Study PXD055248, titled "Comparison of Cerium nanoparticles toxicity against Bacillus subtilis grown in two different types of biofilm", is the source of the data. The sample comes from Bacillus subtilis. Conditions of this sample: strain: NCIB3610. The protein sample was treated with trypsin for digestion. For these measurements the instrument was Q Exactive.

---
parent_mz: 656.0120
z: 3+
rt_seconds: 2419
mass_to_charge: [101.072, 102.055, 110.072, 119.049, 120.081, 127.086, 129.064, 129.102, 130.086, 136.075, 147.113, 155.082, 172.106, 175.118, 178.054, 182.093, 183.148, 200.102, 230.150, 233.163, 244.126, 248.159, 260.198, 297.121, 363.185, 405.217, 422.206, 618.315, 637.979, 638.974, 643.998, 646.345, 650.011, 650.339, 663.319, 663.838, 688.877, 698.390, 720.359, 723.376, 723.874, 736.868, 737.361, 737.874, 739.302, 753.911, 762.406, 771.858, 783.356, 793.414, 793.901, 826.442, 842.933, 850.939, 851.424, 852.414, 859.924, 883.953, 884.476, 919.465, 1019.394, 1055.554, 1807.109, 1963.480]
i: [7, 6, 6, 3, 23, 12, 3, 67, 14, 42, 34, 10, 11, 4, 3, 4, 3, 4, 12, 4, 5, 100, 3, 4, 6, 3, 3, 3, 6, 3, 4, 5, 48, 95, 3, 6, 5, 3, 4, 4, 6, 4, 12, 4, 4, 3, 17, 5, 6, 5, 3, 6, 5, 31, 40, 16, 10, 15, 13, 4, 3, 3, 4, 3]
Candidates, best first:
* QADKFNRPIIC(cam)FIDTK (very high, 99%)
Calculated monoisotopic mass: 1965.0142 Da
Precursor mass error: -0.0 ppm
Intensity explained: 74%
Backbone bonds with an ion: 9 of 15
From protein: Acetyl-coenzyme A carboxylase carboxyl transferase subunit alpha (accA, O34847)
Position in protein: 145-160
Species: Bacillus subtilis
Neutral mass: 1965.014 Da
Order not fixed by the main ion series: N6-I10, C11-I13
Ions assigned: 101.072 a1 | 120.081 immonium F | 129.102 y1-H2O | 130.086 y1-NH3 | 147.113 y1 | 172.106 a2 | 182.093 b2-H2O | 200.102 b2 | 230.150 y2-H2O | 244.126 internal DK | 248.159 y2 | 297.121 b3-H2O | 363.185 y3 | 422.206 b7-NH3^2+ | 650.011 precursor-H2O^3+ | 650.339 precursor-NH3^3+ | 663.838 b11-NH3^2+ | 688.877 y11^2+ | 736.868 b12-H2O^2+ | 737.361 b12-NH3^2+ | 762.406 y12^2+ | 783.356 y6 | 793.414 b13-H2O^2+ | 793.901 b13-NH3^2+ | 826.442 y13^2+ | 850.939 b14-H2O^2+ | 851.424 b14-NH3^2+ | 859.924 b14^2+ | 883.953 y14^2+ | 919.465 y15^2+